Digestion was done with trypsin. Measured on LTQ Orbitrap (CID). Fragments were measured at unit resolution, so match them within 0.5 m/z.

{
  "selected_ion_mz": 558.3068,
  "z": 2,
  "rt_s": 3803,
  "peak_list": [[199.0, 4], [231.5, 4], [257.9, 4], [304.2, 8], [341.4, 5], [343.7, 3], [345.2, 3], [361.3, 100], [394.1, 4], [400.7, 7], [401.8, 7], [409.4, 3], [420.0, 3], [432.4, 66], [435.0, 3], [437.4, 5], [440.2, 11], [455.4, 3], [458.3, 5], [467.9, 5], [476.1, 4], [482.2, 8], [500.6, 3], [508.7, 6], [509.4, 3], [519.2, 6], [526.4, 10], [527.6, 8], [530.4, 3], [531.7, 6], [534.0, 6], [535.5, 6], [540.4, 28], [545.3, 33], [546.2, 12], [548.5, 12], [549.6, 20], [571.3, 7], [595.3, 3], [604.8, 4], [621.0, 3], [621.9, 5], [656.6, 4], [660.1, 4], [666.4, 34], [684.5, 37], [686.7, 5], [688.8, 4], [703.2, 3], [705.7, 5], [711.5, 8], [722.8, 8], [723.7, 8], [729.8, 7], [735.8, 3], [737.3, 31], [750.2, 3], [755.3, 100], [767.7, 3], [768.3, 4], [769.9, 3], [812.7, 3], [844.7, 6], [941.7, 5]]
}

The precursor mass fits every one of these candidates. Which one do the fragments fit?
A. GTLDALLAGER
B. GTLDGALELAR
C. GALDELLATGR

A

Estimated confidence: 99%
Marked peaks: y2 304.2, y3 361.3, y4 432.4, b5-H2O 440.2, b5 458.3, y5 545.3, y5 13C 546.2, precursor-H2O++ 549.6, b6 571.3, b7-H2O 666.4, b7 684.5, y7-H2O 711.5, b8-H2O 737.3, b8 755.3, b9 812.7, y8 844.7, b10 941.7